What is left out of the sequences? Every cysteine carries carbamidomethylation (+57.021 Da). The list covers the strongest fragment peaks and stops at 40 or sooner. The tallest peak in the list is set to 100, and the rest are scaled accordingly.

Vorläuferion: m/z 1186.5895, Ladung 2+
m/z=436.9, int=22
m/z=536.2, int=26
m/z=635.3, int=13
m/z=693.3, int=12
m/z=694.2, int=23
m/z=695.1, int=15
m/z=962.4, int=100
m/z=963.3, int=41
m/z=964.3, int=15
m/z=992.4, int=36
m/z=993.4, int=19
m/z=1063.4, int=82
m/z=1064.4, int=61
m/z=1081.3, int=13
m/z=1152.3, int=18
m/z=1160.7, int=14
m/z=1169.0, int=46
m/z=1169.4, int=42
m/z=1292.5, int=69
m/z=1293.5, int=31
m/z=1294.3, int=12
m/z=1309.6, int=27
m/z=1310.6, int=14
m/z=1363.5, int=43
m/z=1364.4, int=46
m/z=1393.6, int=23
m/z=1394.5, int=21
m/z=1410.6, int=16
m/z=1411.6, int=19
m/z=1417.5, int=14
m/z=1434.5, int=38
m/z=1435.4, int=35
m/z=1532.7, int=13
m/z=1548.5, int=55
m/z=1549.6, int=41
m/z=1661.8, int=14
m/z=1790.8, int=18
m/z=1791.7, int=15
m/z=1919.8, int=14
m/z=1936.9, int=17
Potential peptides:
1) QVILQEINAANDTPDDVVFDR, probability 0.99
Modified residues: none | Precursor error: -0.5 ppm | Backbone bonds with an ion: 11 of 20 | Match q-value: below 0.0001 | Order not fixed by the main ion series: Q1-Q5, N11-D12, P14-D16, F19-R21
Peak annotations:
436.9	y3
536.2	y4
635.3	y5
962.4	y8
1063.4	y9
1292.5	y11
1363.5	y12
1434.5	y13
1548.5	y14
1661.8	y15
1790.8	y16
1309.6	b12
1410.6	b13
1417.5	y13-NH3
693.3	b6-H2O
694.2	b6-NH3
992.4	b9-NH3
1393.6	b13-NH3
963.3	y8 M+1
993.4	b9-NH3 M+1
1064.4	y9 M+1
1293.5	y11 M+1
1310.6	b12 M+1
1394.5	b13-NH3 M+1
1435.4	y13 M+1
1549.6	y14 M+1
1791.7	y16 M+1

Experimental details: The sample under study is from Rhizobium cf. leguminosarum. Conditions of this sample: material: whole cell lysate; treatment: sulfoquinovose. Cleaved with trypsin. The spectra come from LTQ Orbitrap Elite, and fragmentation was by CID. MS2 resolution: low (0.5 m/z tolerance).